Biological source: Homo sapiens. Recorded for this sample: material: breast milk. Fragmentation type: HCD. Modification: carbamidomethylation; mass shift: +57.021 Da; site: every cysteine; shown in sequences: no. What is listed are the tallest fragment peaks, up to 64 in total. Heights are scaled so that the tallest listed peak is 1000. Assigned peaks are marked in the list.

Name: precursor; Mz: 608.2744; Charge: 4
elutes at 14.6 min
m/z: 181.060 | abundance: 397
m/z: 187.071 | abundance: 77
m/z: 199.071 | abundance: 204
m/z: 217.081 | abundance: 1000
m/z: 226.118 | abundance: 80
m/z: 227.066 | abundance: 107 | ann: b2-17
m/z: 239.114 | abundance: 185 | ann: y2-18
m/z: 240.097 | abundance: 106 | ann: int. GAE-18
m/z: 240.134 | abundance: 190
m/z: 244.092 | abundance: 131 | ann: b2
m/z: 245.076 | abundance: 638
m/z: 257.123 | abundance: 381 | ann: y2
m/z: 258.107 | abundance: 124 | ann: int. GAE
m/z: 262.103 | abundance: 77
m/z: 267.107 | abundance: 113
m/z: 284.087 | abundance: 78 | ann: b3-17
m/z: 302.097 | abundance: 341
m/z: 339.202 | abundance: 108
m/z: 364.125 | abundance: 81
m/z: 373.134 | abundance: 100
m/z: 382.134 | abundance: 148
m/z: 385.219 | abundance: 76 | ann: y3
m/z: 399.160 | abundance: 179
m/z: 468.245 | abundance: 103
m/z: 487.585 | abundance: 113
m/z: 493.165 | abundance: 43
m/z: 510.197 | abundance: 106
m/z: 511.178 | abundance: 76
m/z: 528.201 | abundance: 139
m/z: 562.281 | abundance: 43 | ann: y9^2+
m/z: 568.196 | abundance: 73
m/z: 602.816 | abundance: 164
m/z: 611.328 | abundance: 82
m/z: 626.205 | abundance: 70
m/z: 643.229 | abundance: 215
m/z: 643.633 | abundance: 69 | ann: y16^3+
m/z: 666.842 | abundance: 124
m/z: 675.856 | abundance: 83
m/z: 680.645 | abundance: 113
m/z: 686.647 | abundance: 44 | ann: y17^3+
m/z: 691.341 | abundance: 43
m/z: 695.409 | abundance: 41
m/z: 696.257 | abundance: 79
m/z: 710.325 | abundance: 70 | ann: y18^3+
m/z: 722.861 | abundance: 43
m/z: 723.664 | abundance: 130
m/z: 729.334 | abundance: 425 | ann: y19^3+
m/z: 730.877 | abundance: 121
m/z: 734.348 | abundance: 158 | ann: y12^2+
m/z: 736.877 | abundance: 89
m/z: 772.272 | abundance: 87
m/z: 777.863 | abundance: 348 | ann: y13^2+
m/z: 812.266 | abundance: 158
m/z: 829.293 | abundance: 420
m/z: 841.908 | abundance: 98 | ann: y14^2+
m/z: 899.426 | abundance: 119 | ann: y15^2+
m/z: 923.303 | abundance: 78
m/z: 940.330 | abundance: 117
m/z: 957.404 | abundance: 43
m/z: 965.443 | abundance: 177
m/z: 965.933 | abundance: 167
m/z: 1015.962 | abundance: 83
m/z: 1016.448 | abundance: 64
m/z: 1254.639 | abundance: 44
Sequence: DQGAEMDKSSQETQRSEHKTH via the M+1 peak, probability 85%; or something else, probability 15%
Chemical formula: C95H153N33O40S; Calculated mass: 2428.0673 Da; Taxon: Homo sapiens; Neutral mass: 2429.068 Da (M+1 peak)